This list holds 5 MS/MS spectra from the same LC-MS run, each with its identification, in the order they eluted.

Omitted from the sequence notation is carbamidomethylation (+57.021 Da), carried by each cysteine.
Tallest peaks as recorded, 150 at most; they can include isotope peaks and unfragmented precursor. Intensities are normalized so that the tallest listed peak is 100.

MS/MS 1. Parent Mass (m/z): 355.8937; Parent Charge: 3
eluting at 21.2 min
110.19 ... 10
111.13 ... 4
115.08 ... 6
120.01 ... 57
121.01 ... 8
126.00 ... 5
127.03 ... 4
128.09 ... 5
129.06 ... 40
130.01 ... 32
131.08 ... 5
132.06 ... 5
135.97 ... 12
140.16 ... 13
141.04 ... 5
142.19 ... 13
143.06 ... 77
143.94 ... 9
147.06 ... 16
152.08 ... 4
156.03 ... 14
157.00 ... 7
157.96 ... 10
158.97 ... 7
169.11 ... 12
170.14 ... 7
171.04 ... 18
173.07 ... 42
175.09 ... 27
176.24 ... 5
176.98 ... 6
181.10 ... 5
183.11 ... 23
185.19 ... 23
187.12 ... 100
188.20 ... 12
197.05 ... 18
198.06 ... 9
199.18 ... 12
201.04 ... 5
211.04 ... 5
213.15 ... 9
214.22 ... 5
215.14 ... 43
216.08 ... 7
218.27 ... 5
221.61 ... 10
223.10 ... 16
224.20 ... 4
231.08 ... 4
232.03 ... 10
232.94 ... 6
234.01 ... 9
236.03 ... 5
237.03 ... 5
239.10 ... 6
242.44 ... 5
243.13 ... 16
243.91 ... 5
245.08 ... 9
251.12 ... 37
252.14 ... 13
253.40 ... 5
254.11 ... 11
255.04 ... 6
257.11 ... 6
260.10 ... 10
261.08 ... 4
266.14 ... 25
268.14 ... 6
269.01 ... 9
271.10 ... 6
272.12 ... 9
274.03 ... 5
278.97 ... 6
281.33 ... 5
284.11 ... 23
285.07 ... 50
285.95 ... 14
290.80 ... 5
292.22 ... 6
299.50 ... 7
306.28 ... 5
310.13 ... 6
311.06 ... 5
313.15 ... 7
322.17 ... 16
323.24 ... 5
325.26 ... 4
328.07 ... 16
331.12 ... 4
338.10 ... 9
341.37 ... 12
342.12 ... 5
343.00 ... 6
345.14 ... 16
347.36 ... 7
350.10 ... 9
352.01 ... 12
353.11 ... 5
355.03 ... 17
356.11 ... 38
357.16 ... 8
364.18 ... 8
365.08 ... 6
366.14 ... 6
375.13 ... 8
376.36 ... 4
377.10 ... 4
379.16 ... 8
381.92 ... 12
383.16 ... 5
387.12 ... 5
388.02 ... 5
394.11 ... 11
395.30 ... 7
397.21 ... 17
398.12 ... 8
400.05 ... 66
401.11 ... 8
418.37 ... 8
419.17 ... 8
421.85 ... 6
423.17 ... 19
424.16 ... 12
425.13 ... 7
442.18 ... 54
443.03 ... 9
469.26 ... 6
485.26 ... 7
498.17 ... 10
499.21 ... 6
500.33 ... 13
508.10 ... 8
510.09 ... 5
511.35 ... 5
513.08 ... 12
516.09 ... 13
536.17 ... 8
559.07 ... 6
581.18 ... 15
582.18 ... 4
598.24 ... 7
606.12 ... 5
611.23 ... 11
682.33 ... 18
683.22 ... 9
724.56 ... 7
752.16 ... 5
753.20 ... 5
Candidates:
  VLELLTIHK (90%)
Modified residues: none
Elemental formula: C50H88N12O13
Matched intensity: 12%
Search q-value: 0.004
Residues the ladder does not order: V1-L2, E3-L4
Annotated peaks:
* 147.06 = y1
* 284.11 = y2
* 397.21 = y3
* 498.17 = y4
* 611.23 = y5
* 213.15 = b2
* 285.07 = b5^2
* 129.06 = y1-18
* 185.19 = a2
* 350.10 = precursor-18^3
* 110.19 = imm. H

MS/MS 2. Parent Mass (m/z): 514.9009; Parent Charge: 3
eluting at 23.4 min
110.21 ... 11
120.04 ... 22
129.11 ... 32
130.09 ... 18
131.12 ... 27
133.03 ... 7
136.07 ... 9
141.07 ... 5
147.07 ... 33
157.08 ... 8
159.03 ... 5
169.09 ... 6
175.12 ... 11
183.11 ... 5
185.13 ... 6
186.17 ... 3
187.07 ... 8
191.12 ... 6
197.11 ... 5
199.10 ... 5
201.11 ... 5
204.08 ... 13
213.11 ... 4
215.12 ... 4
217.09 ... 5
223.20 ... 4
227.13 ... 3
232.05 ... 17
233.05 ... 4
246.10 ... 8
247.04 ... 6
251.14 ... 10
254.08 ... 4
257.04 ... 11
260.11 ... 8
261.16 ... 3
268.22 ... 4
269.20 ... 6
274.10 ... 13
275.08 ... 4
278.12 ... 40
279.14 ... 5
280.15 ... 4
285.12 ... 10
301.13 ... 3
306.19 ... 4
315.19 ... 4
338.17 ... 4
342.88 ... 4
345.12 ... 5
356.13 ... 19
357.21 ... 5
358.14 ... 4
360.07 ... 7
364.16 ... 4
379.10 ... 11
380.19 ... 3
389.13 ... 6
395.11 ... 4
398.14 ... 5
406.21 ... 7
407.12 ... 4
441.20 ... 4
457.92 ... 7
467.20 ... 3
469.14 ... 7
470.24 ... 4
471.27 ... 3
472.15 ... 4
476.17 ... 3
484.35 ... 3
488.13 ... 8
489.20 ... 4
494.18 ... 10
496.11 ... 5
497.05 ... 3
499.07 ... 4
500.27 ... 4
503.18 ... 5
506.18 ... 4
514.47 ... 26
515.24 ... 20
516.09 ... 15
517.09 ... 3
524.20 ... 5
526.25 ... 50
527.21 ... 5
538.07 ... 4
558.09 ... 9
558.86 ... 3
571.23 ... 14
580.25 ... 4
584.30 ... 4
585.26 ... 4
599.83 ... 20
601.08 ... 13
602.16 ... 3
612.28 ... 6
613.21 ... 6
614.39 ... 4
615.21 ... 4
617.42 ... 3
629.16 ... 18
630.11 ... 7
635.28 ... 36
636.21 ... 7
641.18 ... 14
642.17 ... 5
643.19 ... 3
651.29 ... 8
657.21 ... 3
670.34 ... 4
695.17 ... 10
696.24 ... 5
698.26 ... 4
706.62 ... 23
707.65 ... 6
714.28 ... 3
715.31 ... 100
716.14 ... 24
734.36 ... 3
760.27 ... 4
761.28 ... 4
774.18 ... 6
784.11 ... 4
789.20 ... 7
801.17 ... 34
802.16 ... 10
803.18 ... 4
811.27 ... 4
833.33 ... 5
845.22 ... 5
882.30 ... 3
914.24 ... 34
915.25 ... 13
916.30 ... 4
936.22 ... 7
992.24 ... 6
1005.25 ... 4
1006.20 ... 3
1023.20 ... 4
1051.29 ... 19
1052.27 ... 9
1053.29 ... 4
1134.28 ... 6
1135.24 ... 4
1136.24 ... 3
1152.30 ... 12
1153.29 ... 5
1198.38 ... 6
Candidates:
  ICAFHLCFSEMK (99%)
Modified residues: only the fixed ones
Elemental formula: C68H103N17O18S3
Matched intensity: 41%
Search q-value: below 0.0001
Residues the ladder does not order: none
Annotated peaks:
* 147.07 = y1
* 278.12 = y2
* 204.08 = y3^2
* 494.18 = y4
* 641.18 = y5
* 801.17 = y6
* 914.24 = y7
* 1051.29 = y8
* 526.25 = y8^2
* 1198.38 = y9
* 599.83 = y9^2
* 635.28 = y10^2
* 715.31 = y11^2
* 274.10 = b2
* 345.12 = b3
* 629.16 = b5
* 129.11 = y1-18
* 110.21 = imm. H
* 120.04 = imm. F
* 630.11 = b5 13C
* 642.17 = y5 13C
* 802.16 = y6 13C
* 915.25 = y7 13C
* 1052.27 = y8 13C

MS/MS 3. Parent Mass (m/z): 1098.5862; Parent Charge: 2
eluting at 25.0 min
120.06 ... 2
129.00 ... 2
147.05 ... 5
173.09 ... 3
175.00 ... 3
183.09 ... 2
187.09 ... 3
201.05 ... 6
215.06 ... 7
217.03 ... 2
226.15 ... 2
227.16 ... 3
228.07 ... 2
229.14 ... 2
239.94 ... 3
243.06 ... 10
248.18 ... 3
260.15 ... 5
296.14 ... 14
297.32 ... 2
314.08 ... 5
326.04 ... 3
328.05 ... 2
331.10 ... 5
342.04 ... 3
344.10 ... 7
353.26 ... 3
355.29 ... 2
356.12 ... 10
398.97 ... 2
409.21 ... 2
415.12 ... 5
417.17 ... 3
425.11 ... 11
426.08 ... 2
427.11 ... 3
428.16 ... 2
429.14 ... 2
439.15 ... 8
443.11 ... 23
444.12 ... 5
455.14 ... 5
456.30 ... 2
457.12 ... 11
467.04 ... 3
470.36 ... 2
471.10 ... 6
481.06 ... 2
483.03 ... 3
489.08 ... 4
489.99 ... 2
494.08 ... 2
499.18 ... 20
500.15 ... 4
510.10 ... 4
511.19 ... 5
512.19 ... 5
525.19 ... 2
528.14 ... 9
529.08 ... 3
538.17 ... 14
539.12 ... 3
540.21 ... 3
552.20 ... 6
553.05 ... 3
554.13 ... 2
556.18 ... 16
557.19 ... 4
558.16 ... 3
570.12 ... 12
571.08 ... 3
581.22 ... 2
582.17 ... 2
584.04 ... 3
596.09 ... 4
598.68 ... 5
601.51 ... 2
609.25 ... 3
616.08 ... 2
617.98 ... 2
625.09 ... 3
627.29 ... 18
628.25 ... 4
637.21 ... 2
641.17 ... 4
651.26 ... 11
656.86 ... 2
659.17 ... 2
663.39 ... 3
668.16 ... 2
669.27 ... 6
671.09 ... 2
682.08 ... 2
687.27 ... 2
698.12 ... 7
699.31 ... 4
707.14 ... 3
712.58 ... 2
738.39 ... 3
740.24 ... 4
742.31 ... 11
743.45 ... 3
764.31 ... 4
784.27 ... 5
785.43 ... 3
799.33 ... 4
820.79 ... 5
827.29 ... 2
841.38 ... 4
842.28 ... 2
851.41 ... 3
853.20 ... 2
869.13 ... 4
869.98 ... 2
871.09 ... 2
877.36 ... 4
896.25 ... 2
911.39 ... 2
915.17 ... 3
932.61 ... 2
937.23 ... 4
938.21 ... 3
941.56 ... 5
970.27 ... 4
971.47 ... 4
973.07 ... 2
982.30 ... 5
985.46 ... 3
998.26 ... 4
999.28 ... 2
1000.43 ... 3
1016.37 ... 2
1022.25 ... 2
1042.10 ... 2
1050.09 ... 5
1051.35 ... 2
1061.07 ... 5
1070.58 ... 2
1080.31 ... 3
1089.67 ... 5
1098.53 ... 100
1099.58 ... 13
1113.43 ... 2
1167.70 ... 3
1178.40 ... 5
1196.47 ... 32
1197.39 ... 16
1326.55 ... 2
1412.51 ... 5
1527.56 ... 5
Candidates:
  VTIELLDSEPEEVDKPAALK (99%)
Modified residues: none
Elemental formula: C97H162N22O35
Matched intensity: 43%
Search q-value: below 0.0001
Residues the ladder does not order: V1-T2, P10-E12, P16-A17
Annotated peaks:
* 147.05 = y1
* 260.15 = y2
* 331.10 = y3
* 499.18 = y5
* 627.29 = y6
* 742.31 = y7
* 841.38 = y8
* 1196.47 = y11
* 598.68 = y11^2
* 663.39 = y12^2
* 1412.51 = y13
* 1527.56 = y14
* 764.31 = y14^2
* 820.79 = y15^2
* 877.36 = y16^2
* 201.05 = b2
* 314.08 = b3
* 443.11 = b4
* 556.18 = b5
* 669.27 = b6
* 784.27 = b7
* 1000.43 = b9
* 129.00 = y1-18
* 243.06 = y2-17
* 609.25 = y6-18
* 183.09 = b2-18
* 296.14 = b3-18
* 425.11 = b4-18
* 538.17 = b5-18
* 651.26 = b6-18
* 982.30 = b9-18
* 173.09 = a2
* 415.12 = a4
* 528.14 = a5
* 1089.67 = precursor-18^2
* 426.08 = b4-18 13C
* 444.12 = b4 13C
* 500.15 = y5 13C
* 539.12 = b5-18 13C
* 557.19 = b5 13C
* 628.25 = y6 13C
* 743.45 = y7 13C
* 785.43 = b7 13C
* 842.28 = y8 13C
* 1197.39 = y11 13C

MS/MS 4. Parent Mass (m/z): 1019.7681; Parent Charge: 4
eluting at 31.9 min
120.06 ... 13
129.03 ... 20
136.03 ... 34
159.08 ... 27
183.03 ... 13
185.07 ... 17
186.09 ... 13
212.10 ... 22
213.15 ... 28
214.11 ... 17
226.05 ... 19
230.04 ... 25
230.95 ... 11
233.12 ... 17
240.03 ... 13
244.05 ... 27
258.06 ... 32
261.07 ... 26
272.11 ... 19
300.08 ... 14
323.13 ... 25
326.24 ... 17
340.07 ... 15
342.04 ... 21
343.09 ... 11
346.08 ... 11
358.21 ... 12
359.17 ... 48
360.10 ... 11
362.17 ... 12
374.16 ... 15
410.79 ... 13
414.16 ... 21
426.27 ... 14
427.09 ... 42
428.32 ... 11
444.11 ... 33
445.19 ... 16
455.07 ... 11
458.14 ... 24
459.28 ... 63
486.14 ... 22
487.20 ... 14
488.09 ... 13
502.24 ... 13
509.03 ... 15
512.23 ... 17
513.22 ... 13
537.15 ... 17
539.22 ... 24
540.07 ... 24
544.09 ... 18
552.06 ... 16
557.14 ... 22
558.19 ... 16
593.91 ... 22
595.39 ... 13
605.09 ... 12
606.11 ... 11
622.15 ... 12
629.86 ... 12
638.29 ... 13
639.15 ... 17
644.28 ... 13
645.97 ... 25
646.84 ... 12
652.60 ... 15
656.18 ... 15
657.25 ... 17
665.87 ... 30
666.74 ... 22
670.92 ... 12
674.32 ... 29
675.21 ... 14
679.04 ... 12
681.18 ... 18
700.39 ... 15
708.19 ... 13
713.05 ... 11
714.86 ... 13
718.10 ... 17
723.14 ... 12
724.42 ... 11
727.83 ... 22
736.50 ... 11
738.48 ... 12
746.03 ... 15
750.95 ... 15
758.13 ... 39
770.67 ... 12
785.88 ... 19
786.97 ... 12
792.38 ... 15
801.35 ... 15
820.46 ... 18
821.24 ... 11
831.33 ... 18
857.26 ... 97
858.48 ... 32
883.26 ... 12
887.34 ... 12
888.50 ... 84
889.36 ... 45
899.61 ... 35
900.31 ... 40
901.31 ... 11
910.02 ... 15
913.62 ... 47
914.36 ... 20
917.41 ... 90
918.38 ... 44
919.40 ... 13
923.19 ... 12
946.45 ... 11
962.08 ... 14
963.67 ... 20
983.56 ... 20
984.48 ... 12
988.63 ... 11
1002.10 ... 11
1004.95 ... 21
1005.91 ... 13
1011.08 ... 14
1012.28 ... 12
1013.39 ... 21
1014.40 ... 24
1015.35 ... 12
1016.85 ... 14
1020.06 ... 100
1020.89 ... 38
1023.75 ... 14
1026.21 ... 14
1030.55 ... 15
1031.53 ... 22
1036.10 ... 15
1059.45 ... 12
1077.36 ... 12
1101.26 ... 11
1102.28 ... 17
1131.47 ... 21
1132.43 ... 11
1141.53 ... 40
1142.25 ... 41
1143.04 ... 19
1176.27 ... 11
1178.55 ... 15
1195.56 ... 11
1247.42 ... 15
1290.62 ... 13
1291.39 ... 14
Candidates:
  QEWIVEDTIGNWWRPNFEPPQYPYIPPHITKPK (90%)
Modified residues: none
Elemental formula: C195H275N47O50
Matched intensity: 24%
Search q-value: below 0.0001
Residues the ladder does not order: Q1-E2, E6-D7, T8-E18, P19-Y22, P23-Y24, P27-K31, P32-K33
Annotated peaks:
* 244.05 = y2
* 820.46 = y7
* 917.41 = y8
* 459.28 = y8^2
* 1030.55 = y9
* 1290.62 = y11
* 888.50 = y15^2
* 258.06 = b2
* 444.11 = b3
* 557.14 = b4
* 656.18 = b5
* 900.31 = b7
* 129.03 = y1-18
* 226.05 = y2-18
* 240.03 = b2-18
* 427.09 = b3-17
* 539.22 = b4-18
* 638.29 = b5-18
* 883.26 = b7-17
* 230.04 = a2
* 120.06 = imm. F
* 136.03 = imm. Y
* 159.08 = imm. W
* 901.31 = b7 13C
* 918.38 = y8 13C

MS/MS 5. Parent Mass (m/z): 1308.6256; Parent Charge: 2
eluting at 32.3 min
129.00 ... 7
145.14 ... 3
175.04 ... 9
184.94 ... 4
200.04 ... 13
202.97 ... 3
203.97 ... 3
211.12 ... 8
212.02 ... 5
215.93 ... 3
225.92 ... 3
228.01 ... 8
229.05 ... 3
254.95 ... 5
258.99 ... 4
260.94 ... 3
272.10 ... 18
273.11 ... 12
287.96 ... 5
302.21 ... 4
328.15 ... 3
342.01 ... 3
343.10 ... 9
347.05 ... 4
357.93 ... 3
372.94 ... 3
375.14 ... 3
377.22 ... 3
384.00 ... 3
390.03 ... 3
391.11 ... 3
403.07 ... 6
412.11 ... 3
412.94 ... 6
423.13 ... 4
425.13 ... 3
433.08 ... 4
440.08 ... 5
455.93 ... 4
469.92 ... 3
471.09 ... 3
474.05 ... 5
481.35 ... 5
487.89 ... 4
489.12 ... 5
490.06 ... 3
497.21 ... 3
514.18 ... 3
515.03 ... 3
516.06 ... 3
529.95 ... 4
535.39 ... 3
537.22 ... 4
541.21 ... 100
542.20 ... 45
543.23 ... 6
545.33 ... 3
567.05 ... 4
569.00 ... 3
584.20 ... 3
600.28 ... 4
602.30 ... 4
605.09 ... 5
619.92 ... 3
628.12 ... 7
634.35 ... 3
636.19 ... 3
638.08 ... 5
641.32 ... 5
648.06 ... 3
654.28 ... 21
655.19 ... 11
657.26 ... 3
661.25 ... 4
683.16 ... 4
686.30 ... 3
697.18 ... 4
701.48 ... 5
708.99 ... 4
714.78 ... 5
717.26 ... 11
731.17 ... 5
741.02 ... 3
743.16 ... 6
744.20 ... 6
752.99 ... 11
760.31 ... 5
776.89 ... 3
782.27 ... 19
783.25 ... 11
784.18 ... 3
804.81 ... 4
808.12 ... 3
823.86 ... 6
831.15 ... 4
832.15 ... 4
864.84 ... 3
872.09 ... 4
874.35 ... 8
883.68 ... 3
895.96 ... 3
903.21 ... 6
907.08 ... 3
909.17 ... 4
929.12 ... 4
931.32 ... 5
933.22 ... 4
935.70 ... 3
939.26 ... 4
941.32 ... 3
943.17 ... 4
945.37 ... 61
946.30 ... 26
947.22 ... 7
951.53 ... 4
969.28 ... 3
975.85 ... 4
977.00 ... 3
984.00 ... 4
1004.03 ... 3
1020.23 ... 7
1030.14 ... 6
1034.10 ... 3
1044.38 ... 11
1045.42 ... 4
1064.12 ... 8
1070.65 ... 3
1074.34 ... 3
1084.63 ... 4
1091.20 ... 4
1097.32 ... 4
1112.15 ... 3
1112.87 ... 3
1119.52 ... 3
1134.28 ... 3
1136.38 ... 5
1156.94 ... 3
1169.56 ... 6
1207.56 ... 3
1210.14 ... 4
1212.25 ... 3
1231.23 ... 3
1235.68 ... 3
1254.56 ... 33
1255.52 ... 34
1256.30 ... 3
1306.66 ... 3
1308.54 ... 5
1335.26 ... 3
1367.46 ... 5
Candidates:
  NLDGDDSDDGSGTLPLVYQLPTAPR (99%)
Modified residues: none
Elemental formula: C111H174N30O43
Matched intensity: 44%
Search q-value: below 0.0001
Residues the ladder does not order: N1-L2, D3-S7, D9-S11, G12-L14, P15-L16, P21-A23
Annotated peaks:
* 175.04 = y1
* 272.10 = y2
* 541.21 = y5
* 654.28 = y6
* 782.27 = y7
* 945.37 = y8
* 1044.38 = y9
* 1254.56 = y11
* 228.01 = b2
* 717.26 = b7
* 832.15 = b8
* 1091.20 = b11
* 211.12 = b2-17
* 929.12 = b9-18
* 1074.34 = b11-17
* 200.04 = a2
* 343.10 = b3 or y3
* 542.20 = y5 13C
* 655.19 = y6 13C
* 783.25 = y7 13C
* 946.30 = y8 13C
* 1045.42 = y9 13C

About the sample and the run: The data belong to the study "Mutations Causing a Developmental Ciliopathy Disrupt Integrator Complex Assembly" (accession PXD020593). The study's record names Drosophila melanogaster and Homo sapiens. Conditions of this sample: strain: S2. Protein cleavage by trypsin. Tandem mass spectra were obtained on Orbitrap Fusion. Fragment masses are of low resolution, good to about 0.5 m/z.